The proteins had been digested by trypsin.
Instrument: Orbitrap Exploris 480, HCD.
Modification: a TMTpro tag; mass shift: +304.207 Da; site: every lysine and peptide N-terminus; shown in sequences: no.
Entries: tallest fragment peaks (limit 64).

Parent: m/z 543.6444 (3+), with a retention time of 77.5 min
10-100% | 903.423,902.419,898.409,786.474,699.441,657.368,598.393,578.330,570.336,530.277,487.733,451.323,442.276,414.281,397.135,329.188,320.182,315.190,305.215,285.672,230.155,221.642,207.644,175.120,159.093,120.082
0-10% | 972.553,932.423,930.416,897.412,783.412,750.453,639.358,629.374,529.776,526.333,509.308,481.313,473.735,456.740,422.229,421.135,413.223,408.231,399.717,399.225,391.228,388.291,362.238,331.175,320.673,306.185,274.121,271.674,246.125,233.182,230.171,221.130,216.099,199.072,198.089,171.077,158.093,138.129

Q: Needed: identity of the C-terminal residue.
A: Lysine, i.e. K.

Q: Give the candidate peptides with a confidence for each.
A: HQSWSTFK (near certain)

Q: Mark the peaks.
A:
  120.08 F immonium
  159.09 W immonium
  198.09 int(QS-H2O)
  216.10 int(QS)
  221.64 b1++
  246.13 int(SW-CO)
  274.12 int(SW)
  285.67 b2++
  305.22 intact tag
  320.18 b3-H2O++
  320.67 b3-NH3++
  329.19 b3++
  413.22 b4-H2O++
  414.28 a1
  422.23 b4++
  442.28 b1
  451.32 y1
  456.74 b5-H2O++
  570.34 b2
  598.39 y2
  629.37 a3
  639.36 b3-H2O
  657.37 b3
  699.44 y3
  786.47 y4
  972.55 y5

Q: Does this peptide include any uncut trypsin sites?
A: Zero missed sites.